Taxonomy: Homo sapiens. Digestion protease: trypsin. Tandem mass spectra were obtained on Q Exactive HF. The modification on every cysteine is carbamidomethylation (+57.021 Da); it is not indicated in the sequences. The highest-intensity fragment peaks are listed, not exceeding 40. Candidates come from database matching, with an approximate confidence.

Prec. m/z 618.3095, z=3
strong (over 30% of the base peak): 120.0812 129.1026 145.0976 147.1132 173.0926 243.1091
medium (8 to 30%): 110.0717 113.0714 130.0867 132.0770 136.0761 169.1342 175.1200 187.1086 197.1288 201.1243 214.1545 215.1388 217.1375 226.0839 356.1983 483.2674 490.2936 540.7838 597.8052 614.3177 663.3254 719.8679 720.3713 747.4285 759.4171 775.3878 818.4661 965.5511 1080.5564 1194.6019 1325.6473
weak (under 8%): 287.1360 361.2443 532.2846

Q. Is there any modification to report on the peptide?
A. No, there is none to report.

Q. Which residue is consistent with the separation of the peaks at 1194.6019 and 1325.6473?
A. Gap 131.0454: methionine (M), residue mass 131.0405.

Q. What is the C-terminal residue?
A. Lysine, i.e. K.

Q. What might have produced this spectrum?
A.
* TANQLMNDFAEKETLK, 99%

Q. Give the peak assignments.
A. imm. F at 120.08 | y1-H2O+ at 129.10 | y1-NH3+ at 130.09 | a2+ at 145.10 | y1+ at 147.11 | b2+ at 173.09 | internal TL-H2O at 197.13 | internal TL at 215.14 | internal NQ at 243.11 | b3+ at 287.14 | y3+ at 361.24 | y8++ at 483.27 | y4+ at 490.29 | y9++ at 540.78 | y10++ at 597.81 | y11++ at 663.33 | y12++ at 719.87 | y12++ M+1 at 720.37 | y6+ at 747.43 | y13-NH3++ at 775.39 | y7+ at 818.47 | y9+ at 1080.56 | y10+ at 1194.60 | y11+ at 1325.65

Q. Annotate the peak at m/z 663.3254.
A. For m/z 663.3254, the assignment is y11++: the last 11 residues (MNDFAEKETLK), charge 2+.